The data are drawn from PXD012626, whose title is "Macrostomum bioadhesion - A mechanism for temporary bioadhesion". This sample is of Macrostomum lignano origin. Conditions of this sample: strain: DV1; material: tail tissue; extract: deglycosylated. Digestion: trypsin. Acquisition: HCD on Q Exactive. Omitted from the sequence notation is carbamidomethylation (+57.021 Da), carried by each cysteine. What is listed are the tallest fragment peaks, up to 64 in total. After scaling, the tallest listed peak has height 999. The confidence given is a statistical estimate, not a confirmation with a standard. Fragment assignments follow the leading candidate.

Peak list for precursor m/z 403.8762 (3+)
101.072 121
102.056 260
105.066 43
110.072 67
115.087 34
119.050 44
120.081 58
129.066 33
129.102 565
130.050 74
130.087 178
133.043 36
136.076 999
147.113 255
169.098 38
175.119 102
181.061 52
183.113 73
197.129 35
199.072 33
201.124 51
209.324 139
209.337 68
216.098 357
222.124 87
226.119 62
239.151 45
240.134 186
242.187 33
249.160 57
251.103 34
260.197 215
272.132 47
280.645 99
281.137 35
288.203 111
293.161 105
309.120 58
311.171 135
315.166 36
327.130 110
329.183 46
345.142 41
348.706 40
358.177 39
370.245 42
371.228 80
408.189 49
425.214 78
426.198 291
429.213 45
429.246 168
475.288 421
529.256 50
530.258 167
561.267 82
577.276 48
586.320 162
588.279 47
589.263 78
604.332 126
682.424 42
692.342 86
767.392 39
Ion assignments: 136.076 imm. Y, 129.102 y1-18, 475.288 y4, 216.098 SQ internal, 426.198 b4-17, 102.056 imm. E, 147.113 y1, 260.197 y2, 240.134 b2-17, 130.087 y1-17, 586.320 y5-18, 311.171 b3-17, 604.332 y5, 101.072 a1, 327.130 ESQ-18 internal, 371.228 y3-17, 425.214 b4-18, 589.263 b5-17, 120.081 b2-18(2+), 588.279 b5-18, 329.183 SQI internal, 239.151 b2-18, 370.245 y3-18, 345.142 ESQ internal, 767.392 y6, 315.166 KAD internal, 242.187 y2-18
Likeliest peptide: QKADYESQIK (confidence 99%)
Mods: none; Formula: C52H84N14O19; Calculated monoisotopic mass: 1208.6037 Da; Precursor mass error: +2.5 ppm; Intensity explained: 67%; Bonds covered: 5 of 9; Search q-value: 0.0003